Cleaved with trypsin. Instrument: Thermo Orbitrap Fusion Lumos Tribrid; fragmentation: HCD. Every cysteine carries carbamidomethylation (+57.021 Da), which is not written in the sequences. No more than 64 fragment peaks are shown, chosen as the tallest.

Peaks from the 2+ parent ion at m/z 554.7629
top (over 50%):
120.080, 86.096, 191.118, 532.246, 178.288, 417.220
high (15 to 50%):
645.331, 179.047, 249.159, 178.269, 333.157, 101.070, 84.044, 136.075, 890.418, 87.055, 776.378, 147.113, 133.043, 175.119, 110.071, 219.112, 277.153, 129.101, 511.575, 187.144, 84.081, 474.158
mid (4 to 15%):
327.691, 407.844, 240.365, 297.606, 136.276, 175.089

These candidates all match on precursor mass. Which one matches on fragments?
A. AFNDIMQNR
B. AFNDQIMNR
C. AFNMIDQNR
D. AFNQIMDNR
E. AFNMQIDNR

Choice C (AFNMIDQNR). b and y ions with a match: 6 for A, 5 for B, 8 for C, 5 for D and 6 for E.

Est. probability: 99%
Identified fragments:
120.080: immonium F
86.096: immonium L/I
191.118: a2
532.246: y4
417.220: y3
645.331: y5
333.157: b3
101.070: immonium Q
84.044: immonium Q-NH3
890.418: y7
87.055: immonium N
776.378: y6
175.119: y1
219.112: b2